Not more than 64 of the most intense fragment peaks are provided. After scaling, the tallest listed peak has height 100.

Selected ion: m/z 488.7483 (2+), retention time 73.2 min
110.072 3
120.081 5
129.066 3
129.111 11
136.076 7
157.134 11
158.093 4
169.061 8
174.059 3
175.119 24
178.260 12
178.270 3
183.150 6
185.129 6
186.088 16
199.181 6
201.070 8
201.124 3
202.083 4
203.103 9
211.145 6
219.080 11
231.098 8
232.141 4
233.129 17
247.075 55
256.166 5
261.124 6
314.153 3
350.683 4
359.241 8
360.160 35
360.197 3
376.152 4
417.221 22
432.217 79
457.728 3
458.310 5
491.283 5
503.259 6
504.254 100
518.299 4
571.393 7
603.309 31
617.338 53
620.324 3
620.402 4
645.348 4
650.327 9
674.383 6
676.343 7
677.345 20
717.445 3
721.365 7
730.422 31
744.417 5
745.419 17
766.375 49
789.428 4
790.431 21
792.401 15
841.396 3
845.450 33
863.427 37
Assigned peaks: 175.119 = y1 +R | 360.197 = y3 +GQ | 417.221 = y4 +G | 504.254 = y5 +S | 617.338 = y6 +L | 730.422 = y7 +L | 845.450 = y8 +D | 247.075 = b2 +MD | 360.160 = b3 +L | 158.093 = y1-NH3 | 219.080 = a2 | 186.088 = internal GQ | 201.124 = internal LS | 202.083 = internal SGG
Top hit: MDLLSGGQR
Confidence in the match: 99%
Competing matches: none found
Mods: none; Chemical formula: C39H69N13O14S; Monoisotopic mass: 975.4808 Da; Mass error: +1.3 ppm; Backbone bonds with an ion: 7 of 8; Species: Rhizobium etli

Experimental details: Taxonomy: Rhizobium etli CFN 42. Comparative proteomics of Rhizobium etli CFN42 grown free-living for 6 h in ammonium-succinate minimal medium versus bacteroids isolated from Phaseolus vulgaris nodules at 18 days post-inoculation. Protein profiles were used to identify condition-specific isoenzymes and to infer transcriptional regulatory networks for each state. Recorded for this sample: strain: CFN42; material: free-living cells; setting: free-living culture; time: 6 h growth; medium: minimal medium with ammonium chloride and succinate. Digestion was done with trypsin. Fragmentation: HCD; instrument: LTQ.